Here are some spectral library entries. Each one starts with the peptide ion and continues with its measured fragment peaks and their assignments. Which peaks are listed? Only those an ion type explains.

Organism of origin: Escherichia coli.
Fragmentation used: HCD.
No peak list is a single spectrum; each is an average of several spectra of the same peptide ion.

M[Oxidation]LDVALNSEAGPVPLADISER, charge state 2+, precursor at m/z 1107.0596
155.082	8	internal GP
158.093	8	y1-NH3
171.113	9	internal VA
175.119	64	y1
183.149	11	internal PL-CO
187.108	9	internal DV-CO
201.124	10	internal IS
211.145	11	internal PL
215.103	10	internal DV
217.082	7	internal SE
226.119	8	internal AGP
228.135	9	internal LN
233.132	52	a2
261.127	82	b2
282.182	8	internal PLA
286.140	20	internal DVA
304.163	10	y2
312.156	25	b3-CH4SO
358.145	9	b3-H2O
376.154	100	b3
391.195	21	y3
397.208	25	internal PLAD
402.169	11	internal NSEA
411.225	11	b4-CH4SO
447.232	27	a4
475.223	38	b4
482.260	15	b5-CH4SO
504.278	88	y4
510.294	9	internal PLADI
518.266	8	a5
546.259	32	b5
595.346	8	b6-CH4SO
619.305	18	y5
690.343	18	y6
883.455	17	y8-NH3
900.479	89	y8
1096.599	36	y10
1153.621	62	y11
1224.662	52	y12
1353.706	21	y13
1440.736	35	y14
1554.779	47	y15
1667.861	28	y16
1738.907	24	y17
Confidence: secure, 99%

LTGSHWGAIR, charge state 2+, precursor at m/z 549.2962
110.072	29	imm(H)
158.092	4	y1-NH3
159.076	3	internal TG
175.119	33	y1
187.144	36	a2
197.128	8	b2-H2O
215.139	21	b2
225.098	8	internal SH
254.150	10	b3-H2O
264.109	4	internal GSH-H2O
282.119	9	internal GSH
288.203	5	y2
324.145	5	internal HW
359.240	5	y3
370.203	46	y6^2
383.166	7	internal TGSH
404.713	5	y7-H2O^2
413.719	15	y7^2
416.261	67	y4
433.224	6	y8-H2O^2
442.229	42	y8^2
468.257	11	a5
478.240	7	b5-H2O
483.748	16	y9-H2O^2
492.753	87	y9^2
496.251	10	b5
540.290	19	prec-H2O^2
585.315	4	y5-NH3
602.340	100	y5
654.335	5	a6
682.330	5	b6
739.399	35	y6
810.388	8	b8
826.432	14	y7
865.443	3	y8-H2O
866.431	4	y8-NH3
883.452	80	y8
984.499	27	y9
Confidence: secure, 99%

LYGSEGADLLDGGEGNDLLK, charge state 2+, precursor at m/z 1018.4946
130.086	14	y1-NH3
136.076	66	imm(Y)
147.113	24	y1
217.082	7	internal SE
249.160	63	a2
260.197	19	y2
277.155	31	b2
334.176	18	b3
373.281	13	y3
403.199	10	b4-H2O
488.308	11	y4
522.259	13	a5
532.239	11	b5-H2O
550.251	10	b5
659.370	34	y6
678.313	10	b7
775.326	12	b8-H2O
793.333	23	b8
845.436	20	y8
888.411	14	b9-H2O
902.459	100	y9
906.421	15	b9
999.472	11	y10-H2O
1130.569	85	y11
1243.652	40	y12
1358.682	51	y13
1429.712	18	y14
1486.739	48	y15
1615.775	11	y16
Confidence: secure, 99%

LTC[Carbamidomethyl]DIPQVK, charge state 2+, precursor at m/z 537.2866
84.045	5	imm(Q-NH3)
84.081	9	imm(K-NH3)
86.097	100	imm(L/I)
88.040	2	imm(D)
101.071	4	imm(Q)
129.102	13	y1-H2O
130.086	11	y1-NH3
133.043	23	imm(C(cam))
147.113	21	y1
187.144	47	a2
197.128	5	b2-H2O
198.124	3	internal PQ-CO
211.144	3	internal IP
215.139	22	b2
226.118	27	internal PQ
234.090	3	internal TC[Carbamidomethyl]-CO
246.181	12	y2
262.085	8	internal TC[Carbamidomethyl]
276.065	20	internal C[Carbamidomethyl]D
325.187	19	internal PQV
357.159	4	b3-H2O
357.213	3	y3-NH3
374.240	3	y3
377.112	12	internal TC[Carbamidomethyl]D
389.148	9	internal C[Carbamidomethyl]DI
430.220	3	y7^2
471.292	91	y4
490.196	7	b4
584.376	20	y5
699.403	21	y6
859.433	19	y7
960.481	4	y8
Confidence: secure, 99%

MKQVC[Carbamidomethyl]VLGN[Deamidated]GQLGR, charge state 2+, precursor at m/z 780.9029
175.120	48	y1
185.165	44	internal VL-CO
200.139	11	internal QV-CO
213.160	24	internal VL
228.134	14	internal QV
260.143	34	b2
370.192	12	b3-H2O
388.203	62	b3
487.276	23	b4
530.306	82	y5
645.333	25	y6
647.308	13	b5
702.354	89	y7
715.384	31	y13^2
746.371	17	b6
771.901	14	prec-H2O^2
772.393	24	prec-NH3^2
815.438	81	y8
859.455	18	b7
914.511	41	y9
1057.515	13	y10-NH3
1074.540	100	y10
1173.605	78	y11
1284.650	20	y12-NH3
1301.668	42	y12
Confidence: secure, 99%